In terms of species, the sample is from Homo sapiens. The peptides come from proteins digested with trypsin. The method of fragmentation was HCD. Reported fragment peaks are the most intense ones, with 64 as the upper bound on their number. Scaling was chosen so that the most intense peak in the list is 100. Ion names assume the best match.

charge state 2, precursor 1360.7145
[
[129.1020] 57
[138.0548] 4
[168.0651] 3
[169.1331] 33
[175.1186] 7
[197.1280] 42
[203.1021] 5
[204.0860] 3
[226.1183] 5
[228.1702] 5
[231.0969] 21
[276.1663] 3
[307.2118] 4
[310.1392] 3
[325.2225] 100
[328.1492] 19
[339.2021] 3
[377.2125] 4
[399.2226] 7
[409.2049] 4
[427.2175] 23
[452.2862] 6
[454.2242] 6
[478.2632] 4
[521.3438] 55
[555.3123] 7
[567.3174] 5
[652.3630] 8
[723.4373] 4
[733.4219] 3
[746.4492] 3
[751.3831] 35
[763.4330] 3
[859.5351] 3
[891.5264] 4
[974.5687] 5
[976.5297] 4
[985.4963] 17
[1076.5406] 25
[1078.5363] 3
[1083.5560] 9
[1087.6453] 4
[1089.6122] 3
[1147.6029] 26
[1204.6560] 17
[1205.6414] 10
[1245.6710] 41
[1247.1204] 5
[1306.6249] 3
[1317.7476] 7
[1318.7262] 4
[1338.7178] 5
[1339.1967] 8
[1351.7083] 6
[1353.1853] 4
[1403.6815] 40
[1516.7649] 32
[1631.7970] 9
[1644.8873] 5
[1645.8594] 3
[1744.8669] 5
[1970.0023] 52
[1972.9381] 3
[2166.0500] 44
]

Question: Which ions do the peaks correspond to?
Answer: 169.1331 internal PV-CO; 175.1186 y1; 197.1280 internal PV; 203.1021 a2; 226.1183 internal PQ; 228.1702 internal VK; 231.0969 b2; 276.1663 y2; 310.1392 b3-H2O; 325.2225 internal PVK; 328.1492 b3; 339.2021 internal PQL; 377.2125 y3; 399.2226 a4; 409.2049 b4-H2O; 427.2175 b4; 478.2632 y4; 521.3438 internal PVKPV; 555.3123 b5; 652.3630 b6; 733.4219 b7-H2O; 751.3831 y6; 976.5297 b9; 985.4963 y17(2+); 1076.5406 y9; 1083.5560 y19(2+); 1089.6122 b10; 1147.6029 y20(2+); 1204.6560 b11; 1245.6710 y22(2+); 1306.6249 y11; 1317.7476 b12; 1351.7083 p-H2O(2+); 1403.6815 y12; 1516.7649 y13; 1631.7970 y14; 1644.8873 b15; 1744.8669 y15; 1970.0023 y17

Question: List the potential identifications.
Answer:
1. TEPVKPVPQLDLPTEPLDC[Carbamidomethyl]LTTTR (99%)

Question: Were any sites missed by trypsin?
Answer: None present.

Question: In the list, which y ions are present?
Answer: y1, y2, y3, y4, y6, y9, y11, y12, y13, y14, y15, y17, y19, y20 and y22.

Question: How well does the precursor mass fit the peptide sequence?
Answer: The deviation from the calculated m/z of 1360.7124 is +1.5 ppm.